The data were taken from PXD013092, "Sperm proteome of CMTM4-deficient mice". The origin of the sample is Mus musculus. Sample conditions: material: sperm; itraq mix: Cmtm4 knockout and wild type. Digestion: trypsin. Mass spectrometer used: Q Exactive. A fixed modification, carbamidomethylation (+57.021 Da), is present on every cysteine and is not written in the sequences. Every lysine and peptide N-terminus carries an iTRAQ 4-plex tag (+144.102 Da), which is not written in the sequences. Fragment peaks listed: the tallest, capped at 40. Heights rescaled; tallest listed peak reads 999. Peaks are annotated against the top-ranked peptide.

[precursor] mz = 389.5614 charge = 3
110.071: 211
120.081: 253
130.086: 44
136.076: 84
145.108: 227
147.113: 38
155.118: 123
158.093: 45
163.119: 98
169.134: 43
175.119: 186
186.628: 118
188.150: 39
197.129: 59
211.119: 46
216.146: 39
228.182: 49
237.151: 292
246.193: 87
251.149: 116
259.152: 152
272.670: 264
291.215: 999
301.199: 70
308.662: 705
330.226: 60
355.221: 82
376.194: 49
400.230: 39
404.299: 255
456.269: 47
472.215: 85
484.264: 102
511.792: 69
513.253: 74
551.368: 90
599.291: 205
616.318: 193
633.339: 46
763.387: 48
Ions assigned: y1 = 291.215, b4^2+ = 308.662, y2 = 404.299, imm. F = 120.081, intact tag = 145.108, b4-NH3 = 599.291, b4 = 616.318, b2^2+ = 186.628, b3^2+ = 251.149, b3-NH3 = 484.264, y3 = 551.368, b2-NH3 = 355.221, b5 = 763.387, a1 = 188.150, b1 = 216.146
Suggested sequence: AREDFIK [fairly high]
Modified residues: only the fixed ones | Chemical formula: C47[13C]6H87N13[15N]2O14 | Precursor error: -6.4 ppm | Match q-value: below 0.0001 | From protein: Dehydrogenase/reductase SDR family member 4 (Dhrs4, Q99LB2) | Position in protein: 229-235 | Taxon: Mus musculus